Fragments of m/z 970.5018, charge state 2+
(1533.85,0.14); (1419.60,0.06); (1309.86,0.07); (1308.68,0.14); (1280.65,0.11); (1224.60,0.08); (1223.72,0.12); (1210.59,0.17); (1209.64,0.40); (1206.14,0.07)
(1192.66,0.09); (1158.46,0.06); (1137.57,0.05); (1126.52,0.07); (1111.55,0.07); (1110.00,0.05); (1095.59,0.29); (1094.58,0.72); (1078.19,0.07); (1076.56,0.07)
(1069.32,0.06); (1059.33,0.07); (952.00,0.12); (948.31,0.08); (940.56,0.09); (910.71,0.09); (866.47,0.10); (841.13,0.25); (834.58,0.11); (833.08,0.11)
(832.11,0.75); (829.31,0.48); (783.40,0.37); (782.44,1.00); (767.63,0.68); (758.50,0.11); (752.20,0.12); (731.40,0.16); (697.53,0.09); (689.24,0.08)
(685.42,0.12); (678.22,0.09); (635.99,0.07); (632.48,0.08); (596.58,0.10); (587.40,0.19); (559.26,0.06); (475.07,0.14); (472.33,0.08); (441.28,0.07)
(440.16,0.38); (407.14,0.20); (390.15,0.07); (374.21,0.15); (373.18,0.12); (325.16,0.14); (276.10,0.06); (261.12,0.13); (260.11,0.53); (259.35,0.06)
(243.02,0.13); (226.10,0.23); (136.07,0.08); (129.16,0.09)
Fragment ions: 261.12 (y2), 374.21 (y3), 685.42 (y6), 782.44 (y7), 1094.58 (y10), 1209.64 (y11), 1308.68 (y12), 1533.85 (y14), 767.63 (y14++), 841.13 (y15++), 260.11 (b2), 407.14 (b3), 731.40 (b6), 1158.46 (b10), 129.16 (y1-H2O), 1076.56 (y10-H2O), 1192.66 (y11-NH3), 1419.60 (y13-NH3), 758.50 (y14-H2O++), 832.11 (y15-H2O++), 243.02 (b2-NH3), 390.15 (b3-NH3), 829.31 (b7-NH3), 783.40 (y7 13C), 1095.59 (y10 13C), 1210.59 (y11 13C), 1309.86 (y12 13C)
Proposed sequence: MQFPQVDPSQPPLTINK
Estimated confidence: very strong
PTMs: none | Calculated monoisotopic mass: 1938.9873 Da | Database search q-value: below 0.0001 | From protein: Type II inositol 1,4,5-trisphosphate 5-phosphatase (Inpp5b, Q8K337) | Residues: 502-518 | Measured neutral mass: 1938.989 Da

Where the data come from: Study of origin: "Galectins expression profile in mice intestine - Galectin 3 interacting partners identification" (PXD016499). The sample material stems from Mus musculus. The sample: strain: C57BL/6; material: jejunum enterocytes. Protease: trypsin. Fragmentation technique: HCD. Fragment tolerance: 0.5 m/z.